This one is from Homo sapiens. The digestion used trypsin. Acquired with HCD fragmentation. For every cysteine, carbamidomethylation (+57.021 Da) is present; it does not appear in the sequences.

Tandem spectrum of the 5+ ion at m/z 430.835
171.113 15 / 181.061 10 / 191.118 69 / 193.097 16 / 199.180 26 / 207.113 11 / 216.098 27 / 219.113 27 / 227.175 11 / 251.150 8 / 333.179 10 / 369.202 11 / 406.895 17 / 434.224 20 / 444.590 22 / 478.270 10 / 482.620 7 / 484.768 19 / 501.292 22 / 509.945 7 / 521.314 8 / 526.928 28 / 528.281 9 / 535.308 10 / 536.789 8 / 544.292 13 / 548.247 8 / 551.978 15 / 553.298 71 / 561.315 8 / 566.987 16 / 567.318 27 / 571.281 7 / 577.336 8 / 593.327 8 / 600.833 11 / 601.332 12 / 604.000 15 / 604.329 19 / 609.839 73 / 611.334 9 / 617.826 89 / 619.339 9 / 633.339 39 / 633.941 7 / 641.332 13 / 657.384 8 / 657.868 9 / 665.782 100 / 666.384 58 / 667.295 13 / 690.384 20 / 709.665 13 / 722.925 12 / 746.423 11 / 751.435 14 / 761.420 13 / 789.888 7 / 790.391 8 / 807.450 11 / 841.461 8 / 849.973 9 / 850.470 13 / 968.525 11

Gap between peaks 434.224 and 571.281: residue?
The two peaks differ by 137.057; this matches histidine (H), residue mass 137.059.

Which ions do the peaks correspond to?
int GL (171.113); a2 (191.118); int LI-CO (199.180); int SQ (216.098); b2 (219.113); int LI (227.175); int LH (251.150); y3 (333.179); y9+++ (369.202); y10+++ (406.895); y4 (434.224); y11+++ (444.590); y8++ (484.768); y13+++ (501.292); int LHQR (535.308); y9-H2O++ (544.292); b5 (548.247); y9++ (553.298); y5 (571.281); y10-H2O++ (600.833); y10-NH3++ (601.332); y10++ (609.839); y11-NH3++ (657.868); y11++ (666.384); y12++ (722.925); y13++ (751.435); b15-H2O++ (849.973); b15-H2O++ M+1 (850.470); y8 (968.525)

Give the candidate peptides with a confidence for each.
AFSQNTGLILHQRIHTGEK, 98%

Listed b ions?
b2 and b5.

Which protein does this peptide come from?
Zinc finger protein with KRAB and SCAN domains 8 (ZKSCAN8, Q15776), residues 386 to 404.

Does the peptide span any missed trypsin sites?
1 altogether: after R13.

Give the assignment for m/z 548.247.
At m/z 548.247: b5, corresponding to the first 5 residues (AFSQN), charge 1+.